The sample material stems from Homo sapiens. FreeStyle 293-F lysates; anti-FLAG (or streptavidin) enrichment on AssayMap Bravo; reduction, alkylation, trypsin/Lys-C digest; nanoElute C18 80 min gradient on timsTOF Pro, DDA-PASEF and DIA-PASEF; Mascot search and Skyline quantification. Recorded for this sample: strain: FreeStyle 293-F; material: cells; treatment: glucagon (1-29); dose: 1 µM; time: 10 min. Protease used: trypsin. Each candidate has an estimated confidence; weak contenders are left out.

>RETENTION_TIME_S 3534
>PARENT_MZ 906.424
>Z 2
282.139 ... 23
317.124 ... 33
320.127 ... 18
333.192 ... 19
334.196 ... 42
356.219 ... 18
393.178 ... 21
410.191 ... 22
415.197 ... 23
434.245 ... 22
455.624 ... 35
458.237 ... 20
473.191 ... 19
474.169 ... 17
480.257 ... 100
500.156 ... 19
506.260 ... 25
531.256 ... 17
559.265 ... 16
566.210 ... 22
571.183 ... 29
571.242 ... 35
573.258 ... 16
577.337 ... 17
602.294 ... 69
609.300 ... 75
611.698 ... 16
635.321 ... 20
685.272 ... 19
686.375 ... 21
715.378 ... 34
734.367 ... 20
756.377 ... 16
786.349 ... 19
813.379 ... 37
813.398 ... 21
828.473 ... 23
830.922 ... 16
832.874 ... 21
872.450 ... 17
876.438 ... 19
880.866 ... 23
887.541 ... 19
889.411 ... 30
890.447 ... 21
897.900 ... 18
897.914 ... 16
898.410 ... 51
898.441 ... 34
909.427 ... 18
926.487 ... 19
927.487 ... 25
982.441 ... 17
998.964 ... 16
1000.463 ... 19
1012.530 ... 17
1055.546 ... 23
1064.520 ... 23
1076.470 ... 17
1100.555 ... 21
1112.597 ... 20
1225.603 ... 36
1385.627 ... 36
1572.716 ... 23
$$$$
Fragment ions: b3-NH3 (282.14), y2 (333.19), y3 (480.26), y4 (609.30), y5 (756.38), y6 (813.40), precursor-NH3++ (897.91), y7 (926.49), b9-NH3 (982.44), y10 (1225.60), y11 (1385.63)
Possible peptides:
* QLGQC[Carbamidomethyl]GNQIGFEFWK, 99%
Elemental formula: C82H118N22O23S
Theoretical neutral mass: 1810.8461 Da
Bond coverage: 8 of 14
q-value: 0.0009
Specificity: one end was not made by the enzyme